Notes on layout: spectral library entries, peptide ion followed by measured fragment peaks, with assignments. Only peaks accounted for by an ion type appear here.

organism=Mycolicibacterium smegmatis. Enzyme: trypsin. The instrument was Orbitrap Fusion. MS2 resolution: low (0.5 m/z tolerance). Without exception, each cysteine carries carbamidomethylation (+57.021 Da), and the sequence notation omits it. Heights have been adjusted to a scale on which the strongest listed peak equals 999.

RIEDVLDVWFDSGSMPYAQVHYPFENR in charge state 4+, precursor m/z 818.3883
120.22 242 imm(F)
159.05 868 imm(W)
175.18 240 y_1
289.19 202 y_2
470.97 179 b_8²⁺
563.86 168 b_9²⁺
613.36 253 b_5
662.36 509 y_5
761.19 832 y_12²⁺
825.41 332 y_6
841.48 999 b_7
842.48 368 b_7 13C
870.13 244 y_14²⁺
940.62 760 b_8
941.62 355 b_8 13C
962.39 332 y_7
1061.70 186 y_8
1126.63 264 b_9
Posterior probability: 0.99

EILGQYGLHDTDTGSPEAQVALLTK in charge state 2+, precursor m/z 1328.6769
129.14 420 y_1-H2O
147.11 421 y_1
215.23 389 a_2
230.21 260 y_2-H2O
243.15 524 b_2
248.19 767 y_2
361.26 837 y_3
474.32 769 y_4
545.41 999 y_5
644.46 328 y_6
743.32 208 b_7-H2O
843.49 252 y_8
874.42 236 b_8
907.60 247 b_17²⁺
983.64 226 a_9
1011.49 248 b_9
1058.80 264 y_20²⁺
1069.71 210 y_10
Posterior probability: 0.99

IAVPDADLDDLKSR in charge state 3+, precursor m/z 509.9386
157.07 419 a_2 or y_1-H2O
175.16 277 y_1
185.13 999 b_2
262.14 106 y_2
284.08 191 b_3 or b_6²⁺
339.35 79 y_9-NH3³⁺
415.57 429 y_11³⁺
423.84 95 y_7²⁺
503.40 189 y_4
516.66 200 y_9²⁺
574.42 190 y_10²⁺
618.35 156 y_5
623.05 607 y_11²⁺
733.44 356 y_6
846.50 229 y_7
961.55 145 y_8
1032.54 183 y_9
1033.53 112 y_9 13C
1147.58 276 y_10
1148.62 155 y_10 13C
Posterior probability: 0.99